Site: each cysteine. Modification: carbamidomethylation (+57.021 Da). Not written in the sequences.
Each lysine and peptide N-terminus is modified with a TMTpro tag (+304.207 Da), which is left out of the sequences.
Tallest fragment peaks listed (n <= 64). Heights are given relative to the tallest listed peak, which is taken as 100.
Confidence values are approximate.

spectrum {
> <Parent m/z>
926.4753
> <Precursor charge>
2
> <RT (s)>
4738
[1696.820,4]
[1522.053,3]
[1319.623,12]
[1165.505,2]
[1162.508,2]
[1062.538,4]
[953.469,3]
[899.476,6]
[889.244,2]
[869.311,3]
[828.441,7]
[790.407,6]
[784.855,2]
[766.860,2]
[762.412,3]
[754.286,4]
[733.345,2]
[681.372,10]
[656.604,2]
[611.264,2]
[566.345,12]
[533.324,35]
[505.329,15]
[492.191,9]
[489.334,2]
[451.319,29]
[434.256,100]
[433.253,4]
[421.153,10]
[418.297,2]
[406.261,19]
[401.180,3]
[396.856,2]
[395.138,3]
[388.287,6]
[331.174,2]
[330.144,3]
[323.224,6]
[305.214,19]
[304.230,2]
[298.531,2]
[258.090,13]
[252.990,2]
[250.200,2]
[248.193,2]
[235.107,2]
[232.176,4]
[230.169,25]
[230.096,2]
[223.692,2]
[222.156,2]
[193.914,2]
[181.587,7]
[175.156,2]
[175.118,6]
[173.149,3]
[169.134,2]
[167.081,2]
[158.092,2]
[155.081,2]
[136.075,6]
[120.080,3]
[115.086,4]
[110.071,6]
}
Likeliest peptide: EVPCYAFDDK, very strong
Modifications: only the fixed ones
Theoretical neutral mass: 1850.9370 Da
Precursor error: -0.5 ppm
Cleavages seen: 8 of 9
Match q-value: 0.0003
Protein match: Cation-independent mannose-6-phosphate receptor (Igf2r, Q07113)
Residues: 166-175
Species: Mus musculus
Fragment matches: 434.256 = b1; 533.324 = b2; 451.319 = y1; 305.214 = cleaved tag; 406.261 = a1; 505.329 = a2; 258.090 = int PC; 1319.623 = y8; 566.345 = y2; 421.153 = int PCY; 681.372 = y3; 492.191 = int PCYA; 828.441 = y4; 790.407 = b4; 136.075 = Y immonium; 899.476 = y5; 1062.538 = y6; 754.286 = int PCYAFD; 953.469 = b5; 395.138 = int CYA; 762.412 = a4; 120.080 = F immonium; 230.096 = int PC-CO; 235.107 = int YA

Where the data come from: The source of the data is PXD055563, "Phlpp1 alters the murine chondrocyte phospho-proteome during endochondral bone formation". Species of origin: Mus musculus. Enzymatic digestion was performed using trypsin. Which instrument? Orbitrap Fusion Lumos.